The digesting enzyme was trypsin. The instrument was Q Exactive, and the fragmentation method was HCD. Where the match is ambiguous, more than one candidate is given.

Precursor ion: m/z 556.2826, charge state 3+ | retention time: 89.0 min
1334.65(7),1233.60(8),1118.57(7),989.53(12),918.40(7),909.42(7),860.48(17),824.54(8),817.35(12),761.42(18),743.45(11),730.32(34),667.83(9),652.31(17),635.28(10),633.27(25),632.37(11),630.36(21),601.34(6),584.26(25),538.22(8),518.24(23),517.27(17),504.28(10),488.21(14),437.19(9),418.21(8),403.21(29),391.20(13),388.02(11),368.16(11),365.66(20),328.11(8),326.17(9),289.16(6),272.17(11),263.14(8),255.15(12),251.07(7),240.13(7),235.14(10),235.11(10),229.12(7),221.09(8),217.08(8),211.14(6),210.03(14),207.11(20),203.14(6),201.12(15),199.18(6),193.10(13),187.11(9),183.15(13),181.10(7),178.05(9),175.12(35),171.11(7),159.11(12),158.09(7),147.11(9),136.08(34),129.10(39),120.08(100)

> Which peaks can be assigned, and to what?
120.08 imm(F), 158.09 y1-NH3, 159.11 a2, 175.12 y1, 187.11 b2, 391.20 y3, 504.28 y4, 632.37 y5, 761.42 y6, 860.48 y7, 989.53 y8, 1118.57 y9

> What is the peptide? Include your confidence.
* VSFTNEEVEKLTDR (prob. 0.99)

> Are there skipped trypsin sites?
After K10; 1 in total.

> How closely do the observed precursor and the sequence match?
Theoretical m/z = 556.2809, thus error = +3.0 ppm.

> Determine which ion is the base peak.
That peak, m/z 120.08, is imm(F): the immonium ion of phenylalanine.